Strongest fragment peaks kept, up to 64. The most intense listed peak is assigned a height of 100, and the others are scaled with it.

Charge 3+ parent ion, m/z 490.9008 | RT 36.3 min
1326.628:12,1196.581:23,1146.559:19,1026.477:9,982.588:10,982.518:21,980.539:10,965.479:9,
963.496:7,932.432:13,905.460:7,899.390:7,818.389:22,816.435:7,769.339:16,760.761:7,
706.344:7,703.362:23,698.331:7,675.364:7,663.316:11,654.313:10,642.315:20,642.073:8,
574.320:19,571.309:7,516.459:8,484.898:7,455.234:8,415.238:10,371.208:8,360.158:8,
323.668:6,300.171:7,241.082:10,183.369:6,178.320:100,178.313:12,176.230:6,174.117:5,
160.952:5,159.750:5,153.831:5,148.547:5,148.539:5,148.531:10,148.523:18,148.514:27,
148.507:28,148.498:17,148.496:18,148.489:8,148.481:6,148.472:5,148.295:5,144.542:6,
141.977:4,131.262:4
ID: EEAVKEDNTIHW
Probability correct: 99%
Modified residues: none
Formula: C64H95N17O23
Monoisotopic mass: 1469.6787 Da
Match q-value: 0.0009
Order not shown by the fragments: A3-V4, T9-I10
Peaks accounted for: z5 at 654.31, z6 +D at 769.34, z8 +KE at 1026.48, z10 +AV at 1196.58, z11 2+ +E at 663.32, c5 at 574.32, c6 +E at 703.36, c7 +D at 818.39, c8 +N at 932.43, c10 +TI at 1146.56, c11 2+ +H at 642.32, z7+H at 899.39, z11+H at 1326.63, b2-H2O at 241.08, parent-H2O 3+ at 484.90

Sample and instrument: Taxonomy: Homo sapiens. Sample conditions: method: Orbitrap Fusion Lumos, chymotrypsin digest, EThcD. Proteins were proteolysed with chymotrypsin. Tandem mass spectra were obtained by EThcD.